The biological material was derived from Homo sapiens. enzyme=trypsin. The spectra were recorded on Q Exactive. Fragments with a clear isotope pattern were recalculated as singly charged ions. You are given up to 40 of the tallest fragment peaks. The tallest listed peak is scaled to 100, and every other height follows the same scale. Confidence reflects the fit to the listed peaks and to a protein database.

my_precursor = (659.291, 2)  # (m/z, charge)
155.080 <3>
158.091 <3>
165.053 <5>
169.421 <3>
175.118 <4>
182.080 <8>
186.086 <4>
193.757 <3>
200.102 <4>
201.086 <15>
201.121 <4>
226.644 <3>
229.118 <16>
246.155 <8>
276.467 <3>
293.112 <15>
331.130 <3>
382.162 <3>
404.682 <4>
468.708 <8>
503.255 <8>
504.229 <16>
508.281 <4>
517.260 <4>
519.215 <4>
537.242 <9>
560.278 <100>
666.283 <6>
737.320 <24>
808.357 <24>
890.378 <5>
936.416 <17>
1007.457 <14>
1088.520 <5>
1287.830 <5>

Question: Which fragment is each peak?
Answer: 182.080 is y1 +Y | 382.162 is y3 +AE | 537.242 is b5 | 666.283 is b6 +E | 737.320 is b7 +A | 808.357 is b8 +A | 404.682 is b8++ | 936.416 is b9 +Q | 468.708 is b9++ | 1007.457 is b10 +A | 504.229 is b10++ | 293.112 is y2-H2O | 200.102 is internal AQ | 201.086 is internal EA | 201.121 is internal VE-CO | 229.118 is internal VE

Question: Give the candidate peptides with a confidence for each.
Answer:
1) GHENVEAAQAEY	very high

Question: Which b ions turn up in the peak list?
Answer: b5, b6, b7, b8, b9 and b10.

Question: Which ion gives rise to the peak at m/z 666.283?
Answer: The m/z 666.283 peak is b6, meaning the first 6 residues (GHENVE), charge 1+.

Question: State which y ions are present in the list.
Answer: y1 and y3.

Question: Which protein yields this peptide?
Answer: Propionyl-CoA carboxylase beta chain, mitochondrial (PCCB, P05166), residues 475 to 486.